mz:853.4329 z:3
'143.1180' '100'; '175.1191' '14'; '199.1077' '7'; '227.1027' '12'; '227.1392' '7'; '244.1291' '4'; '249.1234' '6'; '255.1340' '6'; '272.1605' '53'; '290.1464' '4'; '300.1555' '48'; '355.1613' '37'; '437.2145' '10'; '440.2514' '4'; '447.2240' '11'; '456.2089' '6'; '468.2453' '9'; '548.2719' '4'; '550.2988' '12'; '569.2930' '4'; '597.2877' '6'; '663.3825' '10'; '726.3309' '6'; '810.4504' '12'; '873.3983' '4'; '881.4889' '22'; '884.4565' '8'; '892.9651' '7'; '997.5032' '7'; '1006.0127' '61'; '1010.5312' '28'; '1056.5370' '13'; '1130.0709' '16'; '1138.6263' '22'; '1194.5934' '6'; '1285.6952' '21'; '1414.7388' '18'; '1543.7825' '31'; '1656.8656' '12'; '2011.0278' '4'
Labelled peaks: 143.1180: a1, 175.1191: y1, 199.1077: int TP, 227.1027: int PE, 249.1234: int FT, 272.1605: a2, 290.1464: y2, 300.1555: b2, 355.1613: int PEQ, 437.2145: y3, 447.2240: b3, 456.2089: int TPEQ, 468.2453: int PEQI, 548.2719: b4, 550.2988: y4, 597.2877: int PEQIE, 663.3825: y5, 726.3309: int PEQIEE, 810.4504: y6, 881.4889: y7, 884.4565: y14-NH3(2+), 892.9651: y14(2+), 997.5032: b8-H2O, 1006.0127: y16(2+), 1010.5312: y8, 1056.5370: y17(2+), 1130.0709: y18(2+), 1138.6263: y9, 1194.5934: y19(2+), 1285.6952: y10, 1414.7388: y11, 1543.7825: y12, 1656.8656: y13, 2011.0278: y16
Peptide call: (cam)-IEFTPEQIEEFKEAFLLFDR
Confidence: 80%
Alternatives: other 20%

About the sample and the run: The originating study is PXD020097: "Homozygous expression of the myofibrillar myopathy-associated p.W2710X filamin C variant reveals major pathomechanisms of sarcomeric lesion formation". The origin of the sample is Mus musculus. Experimental condition: material: soleus muscle fiber sarcoplasm, laser-microdissected; extract: tryptic digest. Enzyme used for proteolysis: trypsin. Mass spectrometer used: Q Exactive.